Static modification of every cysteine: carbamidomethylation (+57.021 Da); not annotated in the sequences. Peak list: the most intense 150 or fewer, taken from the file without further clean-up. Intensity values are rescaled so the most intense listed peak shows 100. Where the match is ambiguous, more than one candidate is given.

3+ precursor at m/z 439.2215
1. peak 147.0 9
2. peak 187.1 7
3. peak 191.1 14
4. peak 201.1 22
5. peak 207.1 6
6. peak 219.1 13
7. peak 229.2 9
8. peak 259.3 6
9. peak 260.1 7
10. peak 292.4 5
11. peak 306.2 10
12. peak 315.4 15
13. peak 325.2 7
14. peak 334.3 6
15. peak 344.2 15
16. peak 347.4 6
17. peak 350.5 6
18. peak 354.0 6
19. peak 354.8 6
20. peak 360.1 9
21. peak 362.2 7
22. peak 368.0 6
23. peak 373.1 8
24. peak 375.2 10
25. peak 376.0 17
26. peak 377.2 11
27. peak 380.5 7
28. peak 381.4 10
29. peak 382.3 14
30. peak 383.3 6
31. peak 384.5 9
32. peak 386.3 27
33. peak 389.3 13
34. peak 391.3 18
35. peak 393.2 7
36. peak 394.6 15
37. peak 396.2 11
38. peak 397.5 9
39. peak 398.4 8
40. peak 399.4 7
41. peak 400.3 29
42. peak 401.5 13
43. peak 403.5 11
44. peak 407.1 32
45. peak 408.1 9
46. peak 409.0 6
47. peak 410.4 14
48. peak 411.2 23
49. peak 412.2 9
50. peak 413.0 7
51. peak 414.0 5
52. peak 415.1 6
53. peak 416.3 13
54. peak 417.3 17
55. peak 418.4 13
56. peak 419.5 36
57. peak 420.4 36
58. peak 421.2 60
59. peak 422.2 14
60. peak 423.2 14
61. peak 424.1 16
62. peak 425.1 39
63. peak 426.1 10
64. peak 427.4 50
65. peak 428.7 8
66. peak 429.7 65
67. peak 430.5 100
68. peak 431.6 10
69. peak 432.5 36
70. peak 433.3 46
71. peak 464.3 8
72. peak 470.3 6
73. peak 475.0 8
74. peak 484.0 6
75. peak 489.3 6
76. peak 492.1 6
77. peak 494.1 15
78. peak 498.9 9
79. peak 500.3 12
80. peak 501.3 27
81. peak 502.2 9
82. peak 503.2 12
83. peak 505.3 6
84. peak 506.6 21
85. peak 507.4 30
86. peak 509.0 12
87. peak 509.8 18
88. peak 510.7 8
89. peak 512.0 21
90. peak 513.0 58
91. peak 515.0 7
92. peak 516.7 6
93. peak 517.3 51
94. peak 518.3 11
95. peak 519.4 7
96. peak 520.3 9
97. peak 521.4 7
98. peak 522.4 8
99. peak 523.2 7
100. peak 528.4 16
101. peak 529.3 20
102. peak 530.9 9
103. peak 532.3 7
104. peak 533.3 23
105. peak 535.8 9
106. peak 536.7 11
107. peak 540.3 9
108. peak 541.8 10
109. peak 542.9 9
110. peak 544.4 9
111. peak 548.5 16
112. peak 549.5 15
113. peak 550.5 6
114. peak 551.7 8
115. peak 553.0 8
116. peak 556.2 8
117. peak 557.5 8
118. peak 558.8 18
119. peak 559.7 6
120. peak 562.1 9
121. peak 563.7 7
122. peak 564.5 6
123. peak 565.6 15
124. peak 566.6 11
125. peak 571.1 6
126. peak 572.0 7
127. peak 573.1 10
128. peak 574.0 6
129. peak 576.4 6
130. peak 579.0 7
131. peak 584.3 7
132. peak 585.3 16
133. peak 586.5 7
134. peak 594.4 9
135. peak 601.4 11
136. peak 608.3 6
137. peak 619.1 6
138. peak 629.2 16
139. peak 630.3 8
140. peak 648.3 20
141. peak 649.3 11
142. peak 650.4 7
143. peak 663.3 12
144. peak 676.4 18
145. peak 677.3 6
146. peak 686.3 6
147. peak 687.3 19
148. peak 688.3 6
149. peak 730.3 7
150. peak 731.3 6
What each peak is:
147.0,y1 +K
260.1,y2 +L
389.3,y3 +E
517.3,y4 +Q
687.3,y6 +GL
500.3,b5
629.2,b6 +E
315.4,b6^2
686.3,b7 +G
464.3,b9^2 +LQ
585.3,b11^2 +EL
433.3,p-18^3
518.3,y4 13C
688.3,y6 13C
Hits:
- SHSSTEGLQELK 99%
Calculated monoisotopic mass: 1314.6416 Da | Cleavages seen: 7 of 11 | Cleavage: one end was not made by the enzyme | Stretches of unproven order: S1-T5

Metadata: Conditions of this sample: run type: standard; material: synthetic tryptic peptide pool. Fragmentation: CID; instrument: Orbitrap Fusion ETD. Expect fragment mass errors of up to 0.5 m/z. The sample consists of synthetic peptides.